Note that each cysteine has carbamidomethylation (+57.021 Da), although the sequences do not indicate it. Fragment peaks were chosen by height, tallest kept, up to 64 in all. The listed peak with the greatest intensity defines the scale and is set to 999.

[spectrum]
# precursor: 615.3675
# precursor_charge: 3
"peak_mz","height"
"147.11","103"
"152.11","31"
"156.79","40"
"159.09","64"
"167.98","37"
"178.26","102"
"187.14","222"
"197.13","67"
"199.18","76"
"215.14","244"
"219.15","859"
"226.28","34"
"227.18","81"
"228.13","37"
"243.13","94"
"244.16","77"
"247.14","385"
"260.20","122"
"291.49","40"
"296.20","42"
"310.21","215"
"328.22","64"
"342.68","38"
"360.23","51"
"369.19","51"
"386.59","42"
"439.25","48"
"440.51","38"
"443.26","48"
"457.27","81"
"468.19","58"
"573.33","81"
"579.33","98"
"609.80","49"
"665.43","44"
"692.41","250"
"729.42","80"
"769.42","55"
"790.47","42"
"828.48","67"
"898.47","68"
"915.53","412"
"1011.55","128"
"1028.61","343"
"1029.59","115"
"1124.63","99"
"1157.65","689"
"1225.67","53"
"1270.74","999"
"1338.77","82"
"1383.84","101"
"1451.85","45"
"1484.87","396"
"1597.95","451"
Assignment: FVLTILELSVRPSELK
Confidence in the match: 0.99
Alternatives: none close
Mods: none; Precursor mass error: -0.7 ppm; Cleavages seen: 11 of 15; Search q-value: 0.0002; Organism: Mus musculus; Precursor neutral mass: 1843.081 Da; Residues whose order the peaks leave open: F1-V2, S9-V10, P12-E14
Peak identities: 147.11 y1, 260.20 y2, 573.33 y5, 729.42 y6, 915.53 y8, 1028.61 y9, 1157.65 y10, 579.33 y10^2, 1270.74 y11, 692.41 y12^2, 1484.87 y13, 1597.95 y14, 247.14 b2, 360.23 b3, 790.47 y14-H2O^2, 443.26 b4-H2O, 219.15 a2, 187.14 LT-CO internal, 197.13 LT-H2O internal, 199.18 IL-CO internal, 215.14 LT internal, 227.18 IL internal, 243.13 LE internal, 310.21 LTI-H2O internal, 328.22 LTI internal, 457.27 TILE internal

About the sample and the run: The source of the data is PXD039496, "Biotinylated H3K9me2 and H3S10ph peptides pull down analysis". The sample under study is from Mus musculus. Sample details: strain: EGFP-SSC cell line; material: spermatogonial stem cell lysate; treatment: H3K9me2 peptide bait; time: 48 h differentiation co-culture; extract: biotin-streptavidin peptide pull-down, on-bead digest. Cleaved with trypsin. Recorded on Orbitrap Fusion Lumos. Fragments with a clear isotope pattern were recalculated as singly charged ions.